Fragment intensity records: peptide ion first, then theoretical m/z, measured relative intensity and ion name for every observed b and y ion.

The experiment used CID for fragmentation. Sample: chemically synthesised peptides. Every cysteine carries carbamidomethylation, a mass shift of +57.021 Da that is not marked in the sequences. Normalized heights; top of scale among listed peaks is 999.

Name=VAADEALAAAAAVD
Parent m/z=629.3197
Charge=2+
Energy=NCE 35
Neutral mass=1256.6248
# mz | Relative | annotation
233.113 | 154 | y2
304.150 | 115 | y3
375.187 | 269 | y4
446.225 | 730 | y5
486.219 | 115 | b5
517.262 | 538 | y6
557.257 | 115 | b6
588.299 | 423 | y7
670.341 | 384 | b7
701.383 | 115 | y8
741.378 | 576 | b8
772.420 | 115 | y9
812.415 | 999 | b9
883.452 | 576 | b10
954.489 | 423 | b11
1025.526 | 653 | b12
1124.595 | 77 | b13

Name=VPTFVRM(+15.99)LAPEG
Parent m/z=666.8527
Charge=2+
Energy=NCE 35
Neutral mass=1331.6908
# mz | Relative | annotation
298.176 | 20 | b3
302.135 | 470 | y3
373.172 | 80 | y4
445.245 | 40 | b4
480.770 | 20 | b8(2+)
516.289 | 80 | b9(2+)
544.313 | 30 | b5
564.815 | 50 | b10(2+)
568.792 | 10 | y10(2+)
617.318 | 100 | y11(2+)
629.337 | 160 | b11(2+)
633.291 | 10 | y6
700.414 | 20 | b6
789.392 | 40 | y7
847.449 | 10 | b7
888.461 | 70 | y8
960.534 | 180 | b8
1031.571 | 999 | b9
1035.529 | 20 | y9
1136.577 | 30 | y10

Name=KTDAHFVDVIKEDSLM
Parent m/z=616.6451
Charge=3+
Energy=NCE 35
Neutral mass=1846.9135
# mz | Relative | annotation
263.142 | 41 | y2
277.140 | 14 | b5(2+)
345.177 | 14 | b3
350.674 | 68 | b6(2+)
400.208 | 137 | b7(2+)
457.722 | 123 | b8(2+)
507.256 | 260 | b9(2+)
553.273 | 110 | b5
563.798 | 178 | b10(2+)
574.797 | 41 | y10(2+)
594.244 | 27 | y5
627.846 | 27 | b11(2+)
692.367 | 41 | b12(2+)
700.341 | 55 | b6
722.339 | 96 | y6
749.880 | 82 | b13(2+)
752.379 | 68 | y13(2+)
793.396 | 137 | b14(2+)
799.410 | 41 | b7
809.893 | 41 | y14(2+)
835.423 | 164 | y7
849.938 | 999 | b15(2+)
860.417 | 260 | y15(2+)
914.437 | 27 | b8
934.491 | 55 | y8
1013.505 | 27 | b9
1049.518 | 123 | y9
1126.589 | 55 | b10
1148.587 | 27 | y10

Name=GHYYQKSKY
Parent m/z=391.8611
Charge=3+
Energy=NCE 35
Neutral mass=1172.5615
# mz | Relative | annotation
182.081 | 302 | y1
195.088 | 490 | b2
199.108 | 38 | y3(2+)
263.155 | 38 | y4(2+)
310.176 | 57 | y2
325.140 | 19 | b5(2+)
327.184 | 94 | y5(2+)
358.151 | 189 | b3
397.208 | 113 | y3
408.716 | 132 | y6(2+)
432.704 | 38 | b7(2+)
490.248 | 999 | y7(2+)
521.214 | 151 | b4
525.303 | 226 | y4
558.777 | 38 | y8(2+)
649.273 | 94 | b5
653.362 | 94 | y5
777.368 | 19 | b6
816.425 | 75 | y6

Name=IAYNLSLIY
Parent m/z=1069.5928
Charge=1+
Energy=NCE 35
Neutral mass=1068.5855
# mz | Relative | annotation
462.235 | 50 | b4
575.319 | 80 | b5
662.351 | 120 | b6
722.408 | 10 | y6
775.435 | 579 | b7
885.472 | 30 | y7
888.519 | 999 | b8

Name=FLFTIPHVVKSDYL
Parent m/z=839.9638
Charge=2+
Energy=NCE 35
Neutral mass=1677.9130
# mz | Relative | annotation
261.160 | 20 | b2
408.228 | 20 | b3
509.276 | 50 | b4
529.287 | 50 | y9(2+)
622.360 | 50 | b5
636.353 | 20 | y11(2+)
692.885 | 10 | b12(2+)
709.888 | 50 | y12(2+)
766.430 | 20 | y13(2+)
774.417 | 20 | b13(2+)
823.456 | 20 | y7
960.515 | 20 | y8
1057.568 | 999 | y9
1170.652 | 40 | y10
1271.699 | 30 | y11
1418.768 | 10 | y12

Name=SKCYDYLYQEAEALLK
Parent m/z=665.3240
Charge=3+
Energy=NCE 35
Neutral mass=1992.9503
# mz | Relative | annotation
216.134 | 60 | b2
260.197 | 120 | y2
287.184 | 30 | y5(2+)
322.703 | 30 | y6(2+)
327.631 | 10 | b5(2+)
373.281 | 100 | y3
376.165 | 30 | b3
387.224 | 110 | y7(2+)
409.163 | 70 | b6(2+)
444.318 | 180 | y4
451.253 | 370 | y8(2+)
465.705 | 210 | b7(2+)
532.785 | 869 | y9(2+)
539.228 | 80 | b4
547.237 | 589 | b8(2+)
573.361 | 320 | y5
589.327 | 170 | y10(2+)
611.266 | 739 | b9(2+)
644.398 | 949 | y6
654.255 | 370 | b5
675.787 | 170 | b10(2+)
711.306 | 190 | b11(2+)
728.372 | 60 | y12(2+)
773.440 | 999 | y7
775.827 | 130 | b12(2+)
809.904 | 50 | y13(2+)
811.346 | 220 | b13(2+)
817.319 | 260 | b6
867.888 | 589 | b14(2+)
889.919 | 90 | y14(2+)
901.499 | 789 | y8
924.430 | 569 | b15(2+)
930.403 | 709 | b7
953.966 | 20 | y15(2+)
1064.562 | 250 | y9
1093.466 | 320 | b8
1221.525 | 30 | b9

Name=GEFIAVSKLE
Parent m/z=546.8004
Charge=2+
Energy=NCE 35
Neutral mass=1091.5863
# mz | Relative | annotation
187.071 | 36 | b2
261.145 | 381 | y2
334.140 | 309 | b3
389.239 | 436 | y3
416.732 | 182 | b8(2+)
447.224 | 381 | b4
453.768 | 254 | y8(2+)
473.274 | 272 | b9(2+)
476.271 | 690 | y4
518.261 | 799 | b5
575.340 | 690 | y5
617.329 | 563 | b6
646.377 | 999 | y6
704.361 | 581 | b7
759.461 | 218 | y7
832.456 | 545 | b8
906.529 | 91 | y8
945.540 | 836 | b9

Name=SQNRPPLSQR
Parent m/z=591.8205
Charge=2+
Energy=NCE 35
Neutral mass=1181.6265
# mz | Relative | annotation
175.119 | 60 | y1
216.098 | 90 | b2
303.178 | 20 | y2
330.141 | 20 | b3
349.203 | 40 | y6(2+)
390.210 | 70 | y3
427.254 | 60 | y7(2+)
440.735 | 30 | b8(2+)
484.275 | 70 | y8(2+)
486.242 | 480 | b4
503.294 | 30 | y4
504.765 | 20 | b9(2+)
548.305 | 70 | y9(2+)
583.295 | 909 | b5
600.346 | 40 | y5
680.347 | 120 | b6
697.399 | 999 | y6
793.432 | 170 | b7
853.500 | 20 | y7
880.464 | 70 | b8
967.543 | 20 | y8
1008.522 | 250 | b9

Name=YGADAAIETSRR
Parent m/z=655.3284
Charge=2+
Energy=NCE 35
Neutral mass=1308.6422
# mz | Relative | annotation
221.092 | 20 | b2
292.129 | 10 | b3
381.217 | 20 | y6(2+)
407.156 | 40 | b4
416.735 | 30 | y7(2+)
452.254 | 999 | y8(2+)
478.193 | 20 | b5
509.767 | 40 | y9(2+)
519.300 | 90 | y4
545.286 | 40 | y10(2+)
549.230 | 30 | b6
573.797 | 30 | y11(2+)
648.342 | 20 | y5
761.426 | 20 | y6
791.357 | 20 | b8
832.464 | 10 | y7
903.501 | 10 | y8
1135.538 | 80 | b11

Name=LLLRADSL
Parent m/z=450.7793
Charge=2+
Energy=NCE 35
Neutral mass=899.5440
# mz | Relative | annotation
132.102 | 20 | y1
219.134 | 100 | y2
227.175 | 340 | b2
337.695 | 70 | y6(2+)
340.259 | 20 | b3
385.232 | 90 | b7(2+)
394.237 | 50 | y7(2+)
405.198 | 70 | y4
496.361 | 60 | b4
561.299 | 100 | y5
567.398 | 30 | b5
674.383 | 999 | y6
682.425 | 160 | b6
769.457 | 210 | b7
787.467 | 70 | y7

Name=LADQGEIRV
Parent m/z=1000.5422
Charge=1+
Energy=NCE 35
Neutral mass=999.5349
# mz | Relative | annotation
387.271 | 120 | y3
573.336 | 20 | y5
614.278 | 20 | b6
701.394 | 999 | y6
727.362 | 10 | b7
816.421 | 70 | y7
883.463 | 90 | b8